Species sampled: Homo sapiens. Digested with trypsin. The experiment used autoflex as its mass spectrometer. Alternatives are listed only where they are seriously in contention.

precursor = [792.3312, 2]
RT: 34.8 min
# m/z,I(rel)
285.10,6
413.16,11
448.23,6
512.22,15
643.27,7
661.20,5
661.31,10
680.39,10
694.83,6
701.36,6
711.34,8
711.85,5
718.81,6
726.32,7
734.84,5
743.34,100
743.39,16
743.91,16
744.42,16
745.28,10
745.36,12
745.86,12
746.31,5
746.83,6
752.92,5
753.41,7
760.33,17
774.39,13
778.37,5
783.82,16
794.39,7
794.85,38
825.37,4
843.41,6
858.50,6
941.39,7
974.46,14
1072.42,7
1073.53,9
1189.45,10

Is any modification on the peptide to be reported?
Yes. What should be reported: oxidation on M1 and phosphorylation on S6.

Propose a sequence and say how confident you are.
1) M[Oxidation]HQVMS[Phospho]IEEVER	99%

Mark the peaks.
b(2) 285.10 | b(3) 413.16 | b(4)-CH4SO 448.23 | b(4) 512.22 | b(5) 643.27 | y(5) 661.31 | y(11)(2+) 718.81 | prec-H3PO4(2+) 743.34 | y(6) 774.39 | prec-NH3(2+) 783.82 | b(7)-H3PO4 825.37 | y(7)-H3PO4 843.41 | y(7) 941.39 | y(8)-H3PO4 974.46 | y(8) 1072.42 | y(9)-H3PO4 1073.53